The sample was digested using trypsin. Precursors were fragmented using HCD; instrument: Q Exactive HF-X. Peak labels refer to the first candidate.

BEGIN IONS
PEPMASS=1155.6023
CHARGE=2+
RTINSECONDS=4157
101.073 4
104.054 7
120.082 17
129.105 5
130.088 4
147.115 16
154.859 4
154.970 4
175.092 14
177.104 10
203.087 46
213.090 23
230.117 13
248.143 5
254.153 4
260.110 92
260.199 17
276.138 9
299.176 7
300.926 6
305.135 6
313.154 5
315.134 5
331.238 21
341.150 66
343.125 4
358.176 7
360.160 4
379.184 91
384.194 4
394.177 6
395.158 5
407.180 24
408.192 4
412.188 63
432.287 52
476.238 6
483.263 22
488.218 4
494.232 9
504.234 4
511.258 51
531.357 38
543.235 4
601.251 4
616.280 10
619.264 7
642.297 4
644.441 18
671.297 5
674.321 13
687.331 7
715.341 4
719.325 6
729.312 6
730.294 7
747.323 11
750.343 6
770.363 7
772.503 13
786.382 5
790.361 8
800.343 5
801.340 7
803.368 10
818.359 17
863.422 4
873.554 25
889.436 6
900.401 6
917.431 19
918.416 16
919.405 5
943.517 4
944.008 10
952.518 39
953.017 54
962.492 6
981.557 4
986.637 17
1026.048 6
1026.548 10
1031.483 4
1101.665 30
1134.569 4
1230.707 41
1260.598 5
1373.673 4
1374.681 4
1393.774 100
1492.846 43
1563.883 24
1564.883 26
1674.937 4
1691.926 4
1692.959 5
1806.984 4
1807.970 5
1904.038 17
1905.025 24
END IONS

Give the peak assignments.
ion	m/z
Q immonium	101.073
M immonium	104.054
F immonium	120.082
y1-18	129.105
y1-17	130.088
y1	147.115
a2	175.092
b2	203.087
int. PD	213.090
int. TQ	230.117
b3	260.110
y2	260.199
int. AGF	276.138
int. QAV	299.176
int. DQA	315.134
y3	331.238
int. PDQ	341.150
int. FPD	360.160
a4	379.184
b4	407.180
int. PDQA	412.188
y4	432.287
a5	476.238
int. FPDQ	488.218
b5	504.234
int. PDQAV	511.258
y5	531.357
b6-18	601.251
b6	619.264
y6	644.441
int. PDQAVY	674.321
a7	719.325
b7-18	729.312
b7-17	730.294
b7	747.323
y7	772.503
a8	790.361
b8-18	800.343
b8-17	801.340
b8	818.359
y8	873.554
a9	889.436
b9-17	900.401
b9	917.431
y17-18^2	943.517
y17-17^2	944.008
y17^2	952.518
y17^2 M+1	953.017
y9	986.637
y18^2	1026.048
y18^2 M+1	1026.548
y10	1101.665
y11	1230.707
y12	1393.774
y13	1492.846
y14	1563.883
y14 M+1	1564.883
y16	1806.984
y17	1904.038

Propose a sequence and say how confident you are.
MAGFPDQAVYEDLTQIVTAIK (0.99)

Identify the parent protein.
Lipid II isoglutaminyl synthase (glutamine-hydrolyzing) subunit MurT (murT, A0AB35G1R1, Leuconostoc gelidum), residues 399 to 419 (shared; other genes: 1).

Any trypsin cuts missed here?
None were missed.